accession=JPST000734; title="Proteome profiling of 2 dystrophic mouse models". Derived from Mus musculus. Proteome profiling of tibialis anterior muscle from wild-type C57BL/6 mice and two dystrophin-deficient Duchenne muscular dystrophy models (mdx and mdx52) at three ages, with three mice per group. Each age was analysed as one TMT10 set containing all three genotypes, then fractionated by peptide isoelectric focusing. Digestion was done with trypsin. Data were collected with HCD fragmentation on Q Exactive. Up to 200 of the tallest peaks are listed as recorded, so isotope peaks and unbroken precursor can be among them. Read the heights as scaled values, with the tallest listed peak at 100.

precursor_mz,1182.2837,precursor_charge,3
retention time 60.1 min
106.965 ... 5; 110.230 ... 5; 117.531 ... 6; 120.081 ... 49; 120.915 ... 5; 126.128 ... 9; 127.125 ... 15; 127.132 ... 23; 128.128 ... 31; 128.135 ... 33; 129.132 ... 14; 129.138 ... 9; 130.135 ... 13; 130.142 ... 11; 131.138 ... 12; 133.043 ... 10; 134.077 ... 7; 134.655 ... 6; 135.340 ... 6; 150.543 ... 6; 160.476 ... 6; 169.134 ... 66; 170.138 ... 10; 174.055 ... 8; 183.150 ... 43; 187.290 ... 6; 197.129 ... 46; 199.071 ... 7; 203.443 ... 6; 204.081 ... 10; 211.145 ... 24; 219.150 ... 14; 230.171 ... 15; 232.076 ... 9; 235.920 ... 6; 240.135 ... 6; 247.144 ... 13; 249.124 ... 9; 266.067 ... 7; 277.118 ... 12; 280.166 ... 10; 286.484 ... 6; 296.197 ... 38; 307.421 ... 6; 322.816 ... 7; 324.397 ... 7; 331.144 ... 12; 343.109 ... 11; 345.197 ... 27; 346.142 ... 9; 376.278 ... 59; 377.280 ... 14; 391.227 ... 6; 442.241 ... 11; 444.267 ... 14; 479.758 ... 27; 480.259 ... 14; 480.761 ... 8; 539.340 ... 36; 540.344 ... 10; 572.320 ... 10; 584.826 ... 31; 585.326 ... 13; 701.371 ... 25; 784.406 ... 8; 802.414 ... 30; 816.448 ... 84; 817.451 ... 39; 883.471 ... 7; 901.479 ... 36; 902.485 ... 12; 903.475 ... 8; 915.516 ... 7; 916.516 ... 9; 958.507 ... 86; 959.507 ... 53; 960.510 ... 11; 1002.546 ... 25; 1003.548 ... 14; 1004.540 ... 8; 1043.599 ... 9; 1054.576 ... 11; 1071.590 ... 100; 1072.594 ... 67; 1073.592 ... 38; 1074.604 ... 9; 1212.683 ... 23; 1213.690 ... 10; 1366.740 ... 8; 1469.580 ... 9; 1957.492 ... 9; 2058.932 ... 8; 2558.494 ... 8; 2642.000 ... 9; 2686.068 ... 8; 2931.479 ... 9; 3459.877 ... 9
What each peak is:
- immonium F, 120.08
- tag reporter, 126.13
- tag reporter, 127.13
- tag reporter, 127.13
- tag reporter, 128.13
- tag reporter, 128.14
- tag reporter, 129.13
- tag reporter, 129.14
- tag reporter, 130.14
- tag reporter, 130.14
- tag reporter, 131.14
- immonium C(cam), 133.04
- int. PV-CO, 169.13
- int. PV-CO isotope, 170.14
- int. LP-CO, 183.15
- int. PV, 197.13
- int. C[Carbamidomethyl]A-CO, 204.08
- int. LP, 211.15
- int. VF-CO, 219.15
- cleaved tag, 230.17
- int. C[Carbamidomethyl]A, 232.08
- int. VF, 247.14
- int. FE-CO, 249.12
- int. FE, 277.12
- int. PVV, 296.20
- int. C[Carbamidomethyl]AV, 331.14
- b1, 345.20
- y1, 376.28
- y1 isotope, 377.28
- b2, 444.27
- y2, 539.34
- y2 isotope, 540.34
- b3, 572.32
- b4, 701.37
- b5-H2O, 784.41
- b5, 802.41
- y4, 816.45
- y4 isotope, 817.45
- b6-H2O, 883.47
- b6, 901.48
- b6 isotope, 902.49
- y5, 915.52
- b7, 958.51
- b7 isotope, 959.51
- b7 2nd isotope, 960.51
- y6, 1002.55
- y6 isotope, 1003.55
- a8, 1043.60
- b8, 1071.59
- b8 isotope, 1072.59
- b8 2nd isotope, 1073.59
- b8 3rd isotope, 1074.60
- y8, 1212.68
- y8 isotope, 1213.69
Call: [TMT6plex]-DVQETVGLPVVFEC[Carbamidomethyl]AVSGSEPISVSW[Trp->Kynurenin]YK[TMT6plex], 90%
Chemical formula: C154[13C]8H252N34[15N]2O50S | Bond coverage: 14 of 27 | Protein match: Titin (Ttn, A2ASS6) | Location: 8953-8980 | Protein's organism: Mus musculus | Precursor neutral mass: 3543.829 Da